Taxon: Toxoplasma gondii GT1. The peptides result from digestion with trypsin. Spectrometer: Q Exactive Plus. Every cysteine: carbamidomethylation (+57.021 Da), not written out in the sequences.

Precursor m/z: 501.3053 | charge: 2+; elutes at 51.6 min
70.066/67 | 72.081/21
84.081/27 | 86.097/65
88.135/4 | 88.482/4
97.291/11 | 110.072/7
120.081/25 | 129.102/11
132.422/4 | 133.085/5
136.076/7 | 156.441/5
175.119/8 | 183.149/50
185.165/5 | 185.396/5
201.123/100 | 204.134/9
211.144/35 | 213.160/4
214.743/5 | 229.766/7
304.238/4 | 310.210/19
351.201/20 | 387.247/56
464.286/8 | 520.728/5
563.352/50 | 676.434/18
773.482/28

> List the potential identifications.
DIPIVLFGK, firm

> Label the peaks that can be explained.
Imm-P at 70.066 | Imm-V at 72.081 | Imm-K-NH3 at 84.081 | Imm-L/I at 86.097 | Imm-F at 120.081 | y(1)-H2O at 129.102 | IP-CO internal at 183.149 | IV-CO internal at 185.165 | a(2) at 201.123 | y(2) at 204.134 | IP internal at 211.144 | IV internal at 213.160 | PIV internal at 310.210 | y(3) at 351.201 | y(7) 2+ at 387.247 | y(4) at 464.286 | y(5) at 563.352 | y(6) at 676.434 | y(7) at 773.482

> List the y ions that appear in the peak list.
y2, y3, y4, y5, y6 and y7.